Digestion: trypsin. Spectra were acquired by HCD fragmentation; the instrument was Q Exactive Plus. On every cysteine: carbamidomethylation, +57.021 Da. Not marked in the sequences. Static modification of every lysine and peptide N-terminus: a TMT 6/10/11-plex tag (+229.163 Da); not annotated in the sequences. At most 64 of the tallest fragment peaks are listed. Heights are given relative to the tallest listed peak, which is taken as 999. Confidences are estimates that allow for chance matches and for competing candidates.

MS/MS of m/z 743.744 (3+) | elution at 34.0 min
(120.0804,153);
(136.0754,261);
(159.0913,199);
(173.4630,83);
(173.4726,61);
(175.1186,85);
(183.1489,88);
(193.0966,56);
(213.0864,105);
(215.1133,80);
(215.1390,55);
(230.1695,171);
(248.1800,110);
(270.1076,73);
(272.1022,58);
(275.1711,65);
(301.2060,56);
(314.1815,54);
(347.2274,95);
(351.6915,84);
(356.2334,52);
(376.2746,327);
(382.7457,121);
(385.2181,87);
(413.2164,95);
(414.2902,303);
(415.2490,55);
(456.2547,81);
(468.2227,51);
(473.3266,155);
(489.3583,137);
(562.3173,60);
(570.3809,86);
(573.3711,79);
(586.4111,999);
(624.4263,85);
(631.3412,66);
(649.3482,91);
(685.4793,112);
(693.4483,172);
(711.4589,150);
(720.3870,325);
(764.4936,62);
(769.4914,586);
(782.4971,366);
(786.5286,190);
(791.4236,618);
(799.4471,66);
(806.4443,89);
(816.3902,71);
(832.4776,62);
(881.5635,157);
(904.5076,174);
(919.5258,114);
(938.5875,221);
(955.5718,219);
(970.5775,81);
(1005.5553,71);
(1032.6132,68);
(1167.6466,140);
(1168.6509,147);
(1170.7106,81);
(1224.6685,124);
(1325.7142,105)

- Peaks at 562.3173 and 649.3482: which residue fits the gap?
  Peak-to-peak difference 87.0309; matches serine (S), residue mass 87.0320.

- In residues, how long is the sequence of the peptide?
  19 residues.

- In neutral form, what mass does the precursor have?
  2228.210 Da, the result of (m/z minus 1.00728) times 3.

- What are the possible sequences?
  NAFSAAITGPDWPVALTIR
Match confidence: 99%

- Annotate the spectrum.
  791.4236: b6; 769.4914: y7; 720.3870: b5; 955.5718: y8; 159.0913: imm(W); 904.5076: b7; 230.1695: cleaved tag; 120.0804: imm(F); 1168.6509: y10 isotope; 1167.6466: y10; 1224.6685: y11; 1325.7142: y12; 649.3482: b4; 175.1186: y1; 573.3711: y5; 270.1076: int GPD; 1005.5553: b8; 631.3412: b4-H2O; 562.3173: b3; 415.2490: b2

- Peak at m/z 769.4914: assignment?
  m/z 769.4914 is identified as y7, representing the last 7 residues (PVALTIR), charge 1+.

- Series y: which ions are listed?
  y1, y5, y7, y8, y10, y11 and y12.